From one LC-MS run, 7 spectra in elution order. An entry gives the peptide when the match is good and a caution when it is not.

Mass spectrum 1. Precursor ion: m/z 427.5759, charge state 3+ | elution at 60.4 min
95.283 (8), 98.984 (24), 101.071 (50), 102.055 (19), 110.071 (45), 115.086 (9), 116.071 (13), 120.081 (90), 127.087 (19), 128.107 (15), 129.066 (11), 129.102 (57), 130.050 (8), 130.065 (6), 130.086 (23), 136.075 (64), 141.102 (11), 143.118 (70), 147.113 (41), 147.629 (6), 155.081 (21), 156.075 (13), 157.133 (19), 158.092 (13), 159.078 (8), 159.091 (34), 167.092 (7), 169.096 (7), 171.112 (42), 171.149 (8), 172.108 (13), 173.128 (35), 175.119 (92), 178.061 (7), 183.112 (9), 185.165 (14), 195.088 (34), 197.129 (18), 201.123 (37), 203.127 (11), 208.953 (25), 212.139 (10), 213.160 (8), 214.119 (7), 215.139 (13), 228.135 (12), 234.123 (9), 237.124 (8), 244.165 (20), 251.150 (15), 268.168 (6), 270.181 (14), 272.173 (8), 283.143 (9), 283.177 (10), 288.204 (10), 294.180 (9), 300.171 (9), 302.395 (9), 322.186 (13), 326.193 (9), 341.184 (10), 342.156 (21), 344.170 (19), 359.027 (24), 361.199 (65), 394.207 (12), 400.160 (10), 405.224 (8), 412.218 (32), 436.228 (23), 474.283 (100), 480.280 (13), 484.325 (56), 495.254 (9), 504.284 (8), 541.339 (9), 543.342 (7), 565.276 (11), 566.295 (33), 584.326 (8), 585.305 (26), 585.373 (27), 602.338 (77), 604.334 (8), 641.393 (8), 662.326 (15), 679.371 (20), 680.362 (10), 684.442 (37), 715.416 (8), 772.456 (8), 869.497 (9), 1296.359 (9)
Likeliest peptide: [Delta:H(2)C(2)]-AGKEPGLQIWR
Probability: 80%
Fragment matches: 101.071 immonium Q, 102.055 immonium E, 127.087 a2, 155.081 b2, 158.092 y1-NH3, 159.091 immonium W, 175.119 y1, 268.168 int(PGL), 283.177 b3, 344.170 y2-NH3, 361.199 y2, 394.207 b4-H2O, 412.218 b4, 474.283 y3, 566.295 b6, 584.326 y4-H2O, 585.305 y4-NH3, 602.338 y4, 679.371 b7, 715.416 y5, 772.456 y6, 869.497 y7

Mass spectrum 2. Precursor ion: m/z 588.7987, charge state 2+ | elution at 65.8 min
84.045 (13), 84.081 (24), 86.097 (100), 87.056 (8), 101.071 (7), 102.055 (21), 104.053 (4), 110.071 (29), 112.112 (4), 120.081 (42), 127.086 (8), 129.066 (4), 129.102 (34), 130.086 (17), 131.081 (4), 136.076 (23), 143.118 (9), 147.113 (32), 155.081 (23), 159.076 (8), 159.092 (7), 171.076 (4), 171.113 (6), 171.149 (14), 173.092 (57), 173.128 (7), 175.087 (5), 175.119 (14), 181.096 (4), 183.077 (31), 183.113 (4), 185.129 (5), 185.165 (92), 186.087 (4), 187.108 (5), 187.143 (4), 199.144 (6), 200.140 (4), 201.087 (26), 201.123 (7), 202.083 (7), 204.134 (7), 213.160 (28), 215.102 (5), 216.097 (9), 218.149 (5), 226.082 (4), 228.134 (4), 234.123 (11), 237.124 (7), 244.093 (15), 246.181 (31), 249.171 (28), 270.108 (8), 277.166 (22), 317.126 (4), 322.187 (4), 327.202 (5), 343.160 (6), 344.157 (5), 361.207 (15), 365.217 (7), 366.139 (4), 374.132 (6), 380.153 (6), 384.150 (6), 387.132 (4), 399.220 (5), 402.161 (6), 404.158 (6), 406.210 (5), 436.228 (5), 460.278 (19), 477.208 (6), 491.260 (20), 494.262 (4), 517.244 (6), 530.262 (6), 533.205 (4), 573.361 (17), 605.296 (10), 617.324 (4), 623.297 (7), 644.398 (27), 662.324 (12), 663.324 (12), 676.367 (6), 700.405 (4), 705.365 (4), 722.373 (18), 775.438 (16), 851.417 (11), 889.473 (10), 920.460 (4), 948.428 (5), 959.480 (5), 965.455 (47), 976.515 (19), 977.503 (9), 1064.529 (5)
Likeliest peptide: [Acetyl]-SASNMAIVDVK
Probability: 85%
Modified residues: acetylation on the N-terminus
Formula: C49H85N13O18S
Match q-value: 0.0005
Order taken from the database: S1-A2
Fragment matches: 84.081 immonium K-NH3, 86.097 immonium L/I, 87.056 immonium N, 102.055 a1, 104.053 immonium M, 129.102 y1-H2O, 130.086 y1-NH3, 147.113 y1, 173.092 a2, 183.077 b2-H2O, 201.087 b2, 246.181 y2, 270.108 b3-H2O, 317.126 int(NMA), 361.207 y3, 384.150 b4-H2O, 402.161 b4, 404.158 int(ASNM), 460.278 y4, 533.205 b5, 573.361 y5, 644.398 y6, 775.438 y7, 889.473 y8, 959.480 y9-NH3, 976.515 y9

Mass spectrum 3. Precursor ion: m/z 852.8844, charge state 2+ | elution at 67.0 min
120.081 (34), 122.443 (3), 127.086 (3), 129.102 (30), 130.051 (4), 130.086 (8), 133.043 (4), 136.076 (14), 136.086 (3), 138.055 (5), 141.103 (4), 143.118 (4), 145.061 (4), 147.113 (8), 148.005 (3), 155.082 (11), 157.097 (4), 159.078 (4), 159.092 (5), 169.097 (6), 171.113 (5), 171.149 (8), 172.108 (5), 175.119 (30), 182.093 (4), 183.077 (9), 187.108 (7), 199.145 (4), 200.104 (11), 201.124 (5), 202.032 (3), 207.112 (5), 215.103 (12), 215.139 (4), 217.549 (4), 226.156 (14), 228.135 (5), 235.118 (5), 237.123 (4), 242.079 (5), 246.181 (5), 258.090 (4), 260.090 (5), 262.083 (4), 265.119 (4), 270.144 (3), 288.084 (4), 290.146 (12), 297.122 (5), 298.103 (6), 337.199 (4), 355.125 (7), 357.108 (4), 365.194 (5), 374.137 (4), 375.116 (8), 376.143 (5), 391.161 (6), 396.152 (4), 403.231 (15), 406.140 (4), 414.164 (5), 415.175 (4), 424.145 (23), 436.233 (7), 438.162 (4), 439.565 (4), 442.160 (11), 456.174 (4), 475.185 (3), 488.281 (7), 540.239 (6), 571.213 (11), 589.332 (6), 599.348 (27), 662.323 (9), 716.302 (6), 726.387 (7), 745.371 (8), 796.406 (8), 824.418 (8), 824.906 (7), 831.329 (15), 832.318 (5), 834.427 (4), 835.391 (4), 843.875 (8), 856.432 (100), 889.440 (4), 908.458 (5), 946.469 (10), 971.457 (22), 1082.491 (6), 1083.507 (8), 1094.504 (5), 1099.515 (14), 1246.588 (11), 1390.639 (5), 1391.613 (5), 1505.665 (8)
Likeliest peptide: QADGSFQDPC[Carbamidomethyl]PVLDR
Probability: 99%
Modified residues: carbamidomethylation on C10
Formula: C71H109N21O26S
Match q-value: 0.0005
Specificity: one end was not made by the enzyme
Order taken from the database: Q1-A2, G4-S5, P9-C10, P11-V12
Fragment matches: 120.081 immonium F, 133.043 immonium C(cam), 145.061 int(GS), 172.108 a2, 175.119 y1, 182.093 b2-H2O, 183.077 b2-NH3, 200.104 b2, 242.079 int(DGS-H2O), 258.090 int(PC[Carbamidomethyl]), 260.090 int(DGS), 290.146 y2, 297.122 b3-H2O, 298.103 b3-NH3, 355.125 b4-NH3, 391.161 int(FQD), 403.231 y3, 442.160 b5-NH3, 599.348 y5, 716.302 b7-H2O, 831.329 b8-H2O, 832.318 b8-NH3, 843.875 parent-H2O++, 856.432 y7, 971.457 y8, 1082.491 y9-NH3, 1099.515 y9, 1246.588 y10, 1390.639 y12, 1505.665 y13

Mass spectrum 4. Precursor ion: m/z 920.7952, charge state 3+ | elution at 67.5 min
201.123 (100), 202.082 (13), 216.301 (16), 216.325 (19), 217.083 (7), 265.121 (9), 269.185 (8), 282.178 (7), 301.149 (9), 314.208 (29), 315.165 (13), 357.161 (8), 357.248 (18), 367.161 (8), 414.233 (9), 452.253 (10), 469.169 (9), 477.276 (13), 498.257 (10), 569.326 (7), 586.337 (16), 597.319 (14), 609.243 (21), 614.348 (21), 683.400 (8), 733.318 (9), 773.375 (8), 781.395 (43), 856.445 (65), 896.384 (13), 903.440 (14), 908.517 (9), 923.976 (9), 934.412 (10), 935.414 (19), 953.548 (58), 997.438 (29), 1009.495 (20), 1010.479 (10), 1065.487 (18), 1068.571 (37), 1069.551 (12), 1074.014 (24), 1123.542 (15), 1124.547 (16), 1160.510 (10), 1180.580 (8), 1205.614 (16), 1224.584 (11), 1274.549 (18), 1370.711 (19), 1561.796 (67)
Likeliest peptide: SLLSNVEGDNAVPMQHN[Deamidated]NRPTQPLK
Probability: 90%
Modified residues: deamidation on N17
Formula: C116H190N36O40S
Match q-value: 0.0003
Order taken from the database: S1-L2, G8-V12, P13-H16, N18-R19, P20-Q22, P23-K25
Fragment matches: 201.123 b2, 202.082 int(SN), 301.149 int(SNV), 314.208 b3, 315.165 int(LSN), 357.248 y3, 414.233 int(LSNV), 477.276 y8++, 498.257 b5-NH3, 569.326 y5-NH3, 597.319 b6-NH3, 609.243 int(PMQHN[Deamidated]), 614.348 b6, 683.400 y6, 781.395 y13++, 953.548 y8, 1009.495 y18++, 1065.487 y19-NH3++, 1068.571 y9, 1074.014 y19++, 1123.542 y20++, 1180.580 y21++, 1561.796 y13

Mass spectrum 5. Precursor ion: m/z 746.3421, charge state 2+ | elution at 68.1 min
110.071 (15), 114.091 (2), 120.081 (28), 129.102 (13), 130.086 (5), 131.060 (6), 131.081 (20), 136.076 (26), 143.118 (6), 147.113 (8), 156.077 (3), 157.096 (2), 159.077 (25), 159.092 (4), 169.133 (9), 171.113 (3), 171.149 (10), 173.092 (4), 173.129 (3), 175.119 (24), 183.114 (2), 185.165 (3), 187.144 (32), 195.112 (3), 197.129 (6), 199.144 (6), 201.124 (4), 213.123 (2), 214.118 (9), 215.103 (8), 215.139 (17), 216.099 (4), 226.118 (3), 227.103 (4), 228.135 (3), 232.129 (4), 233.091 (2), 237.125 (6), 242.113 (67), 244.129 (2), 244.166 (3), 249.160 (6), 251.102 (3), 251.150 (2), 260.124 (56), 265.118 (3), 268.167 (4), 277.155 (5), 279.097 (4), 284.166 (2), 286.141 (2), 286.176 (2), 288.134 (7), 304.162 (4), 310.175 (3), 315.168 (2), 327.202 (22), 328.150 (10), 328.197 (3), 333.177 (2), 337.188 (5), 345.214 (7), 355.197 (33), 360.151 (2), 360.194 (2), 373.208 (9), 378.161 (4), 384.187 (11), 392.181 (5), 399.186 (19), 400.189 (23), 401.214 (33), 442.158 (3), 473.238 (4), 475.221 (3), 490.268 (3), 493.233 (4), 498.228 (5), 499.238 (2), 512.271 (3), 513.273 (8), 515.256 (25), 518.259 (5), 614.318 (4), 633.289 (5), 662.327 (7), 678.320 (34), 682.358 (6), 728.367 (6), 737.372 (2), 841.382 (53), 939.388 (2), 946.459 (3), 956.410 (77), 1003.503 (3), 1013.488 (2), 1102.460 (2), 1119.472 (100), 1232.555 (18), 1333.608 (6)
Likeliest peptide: SATLYDYYNPER
Probability: 99%
Modified residues: none
Formula: C67H94N16O23
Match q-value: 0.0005
Specificity: one end was not made by the enzyme
Order taken from the database: S1-A2
Fragment matches: 131.081 a2, 136.076 immonium Y, 159.077 b2, 173.092 int(AT), 175.119 y1, 187.144 int(TL-CO), 197.129 int(TL-H2O), 215.139 int(TL), 227.103 int(PE), 232.129 a3, 242.113 b3-H2O, 249.160 int(LY-CO), 251.102 int(YD-CO), 260.124 b3, 268.167 int(ATL-H2O), 277.155 int(LY), 279.097 int(YD), 286.176 int(ATL), 304.162 y2, 345.214 a4, 355.197 b4-H2O, 373.208 b4, 384.187 y3-NH3, 392.181 int(LYD), 401.214 y3, 442.158 int(YDY), 493.233 int(TLYD), 498.228 y4-NH3, 515.256 y4, 518.259 b5-H2O, 633.289 b6-H2O, 678.320 y5, 841.382 y6, 939.388 y7-NH3, 956.410 y7, 1119.472 y8, 1232.555 y9, 1333.608 y10

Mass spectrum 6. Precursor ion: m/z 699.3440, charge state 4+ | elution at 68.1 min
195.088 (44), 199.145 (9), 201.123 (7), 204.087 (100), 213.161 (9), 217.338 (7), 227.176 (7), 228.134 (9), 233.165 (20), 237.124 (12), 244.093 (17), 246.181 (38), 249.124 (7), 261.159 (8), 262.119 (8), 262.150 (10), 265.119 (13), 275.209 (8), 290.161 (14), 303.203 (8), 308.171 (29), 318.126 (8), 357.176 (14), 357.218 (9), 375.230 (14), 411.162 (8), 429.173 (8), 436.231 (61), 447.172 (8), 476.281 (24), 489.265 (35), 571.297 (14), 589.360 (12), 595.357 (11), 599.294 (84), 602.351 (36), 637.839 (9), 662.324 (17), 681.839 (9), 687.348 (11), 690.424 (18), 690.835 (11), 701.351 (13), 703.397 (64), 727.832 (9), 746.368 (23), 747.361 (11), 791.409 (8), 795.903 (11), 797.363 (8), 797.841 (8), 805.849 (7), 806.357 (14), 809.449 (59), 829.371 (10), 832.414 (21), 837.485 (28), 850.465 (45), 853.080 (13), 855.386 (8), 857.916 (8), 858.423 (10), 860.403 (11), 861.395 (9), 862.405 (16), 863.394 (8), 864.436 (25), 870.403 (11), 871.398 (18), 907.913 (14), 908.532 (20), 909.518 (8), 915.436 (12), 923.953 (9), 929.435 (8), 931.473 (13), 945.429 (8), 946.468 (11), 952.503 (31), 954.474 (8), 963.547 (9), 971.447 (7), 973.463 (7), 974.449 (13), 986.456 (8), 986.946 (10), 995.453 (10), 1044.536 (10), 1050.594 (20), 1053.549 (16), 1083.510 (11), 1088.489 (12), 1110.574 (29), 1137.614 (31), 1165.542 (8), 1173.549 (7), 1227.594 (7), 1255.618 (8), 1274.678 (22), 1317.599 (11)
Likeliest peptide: HGIQYFNNNTQHSSLFM[Oxidation]LNEVKR picked at isotope +1
Probability: 80%
Close rivals: HGIQYFNNNTQHSSLFM[Oxidation]LN[Deamidated]EVKR (prob. 20%)
The extra dalton could be deamidation or an isotope peak.
Fragment matches under the best match: 195.088 b2, 290.161 b3-H2O, 308.171 b3, 357.176 int(LNE), 436.231 b4, 571.297 a5, 599.294 b5, 727.832 b12++, 746.368 b6, 805.849 b14-H2O++, 806.357 b14-NH3++, 832.414 a7, 860.403 b7, 862.405 b15-H2O++, 871.398 b15++, 974.449 b8, 1088.489 b9, 1317.599 b11

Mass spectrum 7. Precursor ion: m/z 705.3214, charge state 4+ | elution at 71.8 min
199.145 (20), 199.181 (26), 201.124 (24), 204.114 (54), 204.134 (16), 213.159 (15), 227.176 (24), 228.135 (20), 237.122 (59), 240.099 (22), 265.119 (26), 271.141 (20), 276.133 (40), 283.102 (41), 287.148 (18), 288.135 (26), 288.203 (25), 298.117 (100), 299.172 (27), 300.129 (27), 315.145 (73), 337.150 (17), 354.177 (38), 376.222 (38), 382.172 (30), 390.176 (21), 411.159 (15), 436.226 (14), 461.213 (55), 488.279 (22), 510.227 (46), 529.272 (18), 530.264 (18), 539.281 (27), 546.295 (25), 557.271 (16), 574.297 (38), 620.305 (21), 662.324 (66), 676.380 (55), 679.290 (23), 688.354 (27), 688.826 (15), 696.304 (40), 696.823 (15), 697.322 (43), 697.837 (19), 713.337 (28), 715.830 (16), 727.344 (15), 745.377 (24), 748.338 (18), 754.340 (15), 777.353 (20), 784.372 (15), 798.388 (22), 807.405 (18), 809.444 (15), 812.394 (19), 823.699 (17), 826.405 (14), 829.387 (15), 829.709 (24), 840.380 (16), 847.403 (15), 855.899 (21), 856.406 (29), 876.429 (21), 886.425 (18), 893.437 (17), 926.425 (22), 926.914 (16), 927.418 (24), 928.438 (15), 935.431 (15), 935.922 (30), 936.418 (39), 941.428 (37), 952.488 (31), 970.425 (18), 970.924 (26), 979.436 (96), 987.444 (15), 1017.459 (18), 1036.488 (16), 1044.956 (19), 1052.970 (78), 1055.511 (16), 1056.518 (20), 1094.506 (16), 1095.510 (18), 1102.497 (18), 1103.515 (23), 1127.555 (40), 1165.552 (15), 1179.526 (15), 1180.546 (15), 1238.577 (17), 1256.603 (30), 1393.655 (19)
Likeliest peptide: WQEGNVFSC[Carbamidomethyl]SVMHEALH[Oxidation]NHYTQK
Probability: 20%
Close rivals: WQEGNVFSC[Carbamidomethyl]SVMHEALHNH[Oxidation]YTQK (prob. 20%)
Too few site-determining ions to place the modification firmly.
Fragment matches under the best match: 271.141 int(GNV), 287.148 a2, 298.117 b2-NH3, 315.145 b2, 376.222 y3, 539.281 y4, 688.826 y11-NH3++, 696.304 b6-H2O, 697.322 y11++, 754.340 y12-NH3++, 812.394 y13++, 847.403 y14-NH3++, 855.899 y14++, 856.406 y14++ iso1, 926.425 y7-NH3, 926.914 y15-H2O++, 927.418 y15-NH3++, 935.922 y15++, 936.418 y15++ iso1, 970.425 y16-H2O++, 970.924 y16-NH3++, 979.436 y16++, 1052.970 y17++, 1056.518 y8, 1102.497 y18++, 1127.555 y9, 1179.526 y20-NH3++, 1238.577 y10-H2O, 1256.603 y10, 1393.655 y11

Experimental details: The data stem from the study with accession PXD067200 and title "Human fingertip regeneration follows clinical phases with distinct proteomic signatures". Sample organism: Homo sapiens. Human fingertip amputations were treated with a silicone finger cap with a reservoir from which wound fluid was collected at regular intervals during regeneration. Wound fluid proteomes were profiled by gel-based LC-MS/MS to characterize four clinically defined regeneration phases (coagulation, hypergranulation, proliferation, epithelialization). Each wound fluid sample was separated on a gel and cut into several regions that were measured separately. Conditions of this sample: material: wound fluid; clinical group: fingertip amputation wound; treatment: silicone finger cap. Enzyme used for proteolysis: trypsin. Tandem mass spectra were obtained on Q Exactive HF.